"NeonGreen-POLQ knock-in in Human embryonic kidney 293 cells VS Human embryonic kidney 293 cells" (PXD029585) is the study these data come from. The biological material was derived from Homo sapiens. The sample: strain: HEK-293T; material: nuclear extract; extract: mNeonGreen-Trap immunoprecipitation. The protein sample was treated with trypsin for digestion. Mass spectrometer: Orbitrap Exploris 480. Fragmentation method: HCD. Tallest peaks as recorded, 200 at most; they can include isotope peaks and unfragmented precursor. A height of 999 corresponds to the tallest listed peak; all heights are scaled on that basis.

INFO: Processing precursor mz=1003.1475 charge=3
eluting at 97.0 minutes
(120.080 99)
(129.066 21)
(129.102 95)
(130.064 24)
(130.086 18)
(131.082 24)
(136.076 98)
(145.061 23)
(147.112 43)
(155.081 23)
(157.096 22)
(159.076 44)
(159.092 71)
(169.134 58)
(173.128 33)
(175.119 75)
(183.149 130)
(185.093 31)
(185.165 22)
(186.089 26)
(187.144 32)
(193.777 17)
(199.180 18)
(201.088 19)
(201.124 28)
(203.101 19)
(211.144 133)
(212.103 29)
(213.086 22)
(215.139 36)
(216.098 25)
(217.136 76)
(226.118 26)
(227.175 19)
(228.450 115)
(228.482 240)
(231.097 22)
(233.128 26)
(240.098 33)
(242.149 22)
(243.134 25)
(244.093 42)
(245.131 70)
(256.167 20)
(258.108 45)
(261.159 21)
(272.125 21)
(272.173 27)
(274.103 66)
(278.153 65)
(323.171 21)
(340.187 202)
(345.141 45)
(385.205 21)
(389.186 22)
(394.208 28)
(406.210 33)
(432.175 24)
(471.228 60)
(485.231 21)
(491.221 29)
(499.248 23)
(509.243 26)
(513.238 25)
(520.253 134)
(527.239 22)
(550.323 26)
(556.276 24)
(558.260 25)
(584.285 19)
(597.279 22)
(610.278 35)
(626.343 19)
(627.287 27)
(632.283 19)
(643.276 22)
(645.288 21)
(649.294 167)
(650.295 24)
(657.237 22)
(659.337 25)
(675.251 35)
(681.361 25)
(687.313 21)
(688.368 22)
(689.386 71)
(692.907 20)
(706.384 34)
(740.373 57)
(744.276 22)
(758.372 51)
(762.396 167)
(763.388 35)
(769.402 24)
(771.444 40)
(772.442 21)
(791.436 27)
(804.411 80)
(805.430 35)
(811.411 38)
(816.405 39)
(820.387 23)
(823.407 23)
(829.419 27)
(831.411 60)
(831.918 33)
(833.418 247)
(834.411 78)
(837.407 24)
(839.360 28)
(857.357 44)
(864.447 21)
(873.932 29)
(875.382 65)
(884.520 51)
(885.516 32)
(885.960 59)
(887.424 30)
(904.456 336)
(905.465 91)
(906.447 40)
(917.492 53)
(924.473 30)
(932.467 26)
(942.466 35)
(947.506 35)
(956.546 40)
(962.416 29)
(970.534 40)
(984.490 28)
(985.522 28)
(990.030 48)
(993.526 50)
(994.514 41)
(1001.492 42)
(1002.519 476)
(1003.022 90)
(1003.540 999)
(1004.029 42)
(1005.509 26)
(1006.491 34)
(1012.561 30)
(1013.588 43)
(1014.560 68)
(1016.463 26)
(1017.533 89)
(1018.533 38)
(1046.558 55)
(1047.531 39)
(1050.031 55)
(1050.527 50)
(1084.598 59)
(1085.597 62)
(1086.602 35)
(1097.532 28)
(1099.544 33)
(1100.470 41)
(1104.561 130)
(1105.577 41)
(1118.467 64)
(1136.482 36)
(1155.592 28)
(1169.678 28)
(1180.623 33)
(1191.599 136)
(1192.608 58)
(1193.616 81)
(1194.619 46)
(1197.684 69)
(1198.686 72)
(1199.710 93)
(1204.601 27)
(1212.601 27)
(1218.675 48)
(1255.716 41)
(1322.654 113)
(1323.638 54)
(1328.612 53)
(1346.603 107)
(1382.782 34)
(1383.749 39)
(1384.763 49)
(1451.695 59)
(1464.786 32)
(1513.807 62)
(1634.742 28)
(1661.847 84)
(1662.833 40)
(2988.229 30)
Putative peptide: SADASQDSLSSSPLPLEMSSIAALENQMK (confidence 0.99)
Share of listed intensity explained: 34%
Backbone bonds with an ion: 22 of 28
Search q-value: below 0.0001
Protein: Sal-like protein 1 (SALL1, Q9NSC2)
Residues: 843-871
Neutral mass: 3006.421 Da
Order not fixed by the main ion series: S1-A2, Q6-D7, S8-L9, P13-L14, P15-L16
Fragment matches:
m/z 904.456: y_8
m/z 833.418: y_7
m/z 340.187: int. PLE
m/z 649.294: y_5
m/z 762.396: y_6
m/z 1191.599: y_11
m/z 520.253: y_4
m/z 1104.561: y_10
m/z 1322.654: y_12
m/z 1346.603: b_14
m/z 129.102: y_1-H2O
m/z 905.465: y_8 iso1
m/z 1017.533: y_9
m/z 1661.847: y_15
m/z 1193.616: y_11 iso2
m/z 274.103: b_3
m/z 875.382: b_9
m/z 278.153: y_2
m/z 1118.467: b_12-H2O
m/z 471.228: int. PLEM
m/z 831.411: y_15^2
m/z 1451.695: y_13
m/z 1192.608: y_11 iso1
m/z 1323.638: y_25-NH3^2
m/z 1328.612: b_14-H2O
m/z 1194.619: y_11 iso3
m/z 345.141: b_4
m/z 258.108: int. ADA
m/z 159.076: b_2
m/z 857.357: b_9-H2O
m/z 147.112: y_1
m/z 816.405: y_7-NH3
m/z 1018.533: y_9 iso1
m/z 1136.482: b_12
m/z 675.251: b_7
m/z 831.918: y_15^2 iso1
m/z 406.210: y_3
m/z 887.424: y_8-NH3
m/z 962.416: b_10
m/z 550.323: int. PLPLE
m/z 681.361: int. PLPLEM
m/z 558.260: int. PLEMS
m/z 650.295: y_5 iso1
m/z 131.082: a_2
m/z 432.175: b_5
m/z 744.276: b_8-H2O
m/z 657.237: b_7-H2O
m/z 389.186: y_3-NH3
m/z 385.205: int. SSPL
m/z 645.288: int. PLEMSS
m/z 272.125: int. SSP
m/z 256.167: int. IAA
m/z 130.086: y_1-NH3